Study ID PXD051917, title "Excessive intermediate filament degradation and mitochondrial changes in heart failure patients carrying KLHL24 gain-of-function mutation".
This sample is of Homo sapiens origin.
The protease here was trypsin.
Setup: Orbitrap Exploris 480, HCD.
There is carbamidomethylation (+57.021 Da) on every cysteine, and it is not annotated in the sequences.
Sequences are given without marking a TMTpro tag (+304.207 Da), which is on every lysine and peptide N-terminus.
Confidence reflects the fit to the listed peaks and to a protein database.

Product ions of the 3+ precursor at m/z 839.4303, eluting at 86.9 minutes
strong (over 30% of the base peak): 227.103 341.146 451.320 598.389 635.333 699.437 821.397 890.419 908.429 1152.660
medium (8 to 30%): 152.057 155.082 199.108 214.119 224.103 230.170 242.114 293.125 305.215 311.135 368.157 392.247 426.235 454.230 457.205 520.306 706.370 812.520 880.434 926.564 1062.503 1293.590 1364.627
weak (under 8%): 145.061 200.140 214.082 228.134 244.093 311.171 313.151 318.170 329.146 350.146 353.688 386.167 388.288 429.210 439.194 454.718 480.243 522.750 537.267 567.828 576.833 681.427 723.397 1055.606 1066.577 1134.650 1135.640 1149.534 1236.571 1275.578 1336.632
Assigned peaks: y1 at 451.320; y2 at 598.389; y3 at 699.437; y4 at 812.520; y5 at 926.564; y6 at 1055.606; y7 at 1152.660; y7++ at 576.833; b1 at 392.247; b2 at 520.306; b3 at 635.333; b4 at 706.370; b5 at 821.397; b6 at 908.429; b8 at 1062.503; b9 at 1149.534; b10 at 1236.571; b11 at 1293.590; b12 at 1364.627; y3-H2O at 681.427; y7-H2O at 1134.650; y7-NH3 at 1135.640; y7-H2O++ at 567.828; b6-H2O at 890.419; b11-H2O at 1275.578; a6 at 880.434; a12 at 1336.632; int(GS) at 145.061; int(PG) at 155.082; int(PE-CO) at 199.108; int(NL-CO) at 200.140; int(SPG-H2O) at 224.103; int(PE) at 227.103; int(NL) at 228.134; int(SPG) at 242.114; int(QD) at 244.093; int(SGAP) at 313.151; int(SPGS) at 329.146; int(PEN) at 341.146; int(PGSSG) at 386.167; int(PENL) at 454.230; int(PGSSGA) at 457.205; cleaved tag at 305.215
Best match: SQDADSPGSSGAPENLTFK, probability 99%
Mods: only the fixed ones; Precursor mass error: +0.1 ppm; Order not shown by the fragments: P7-G8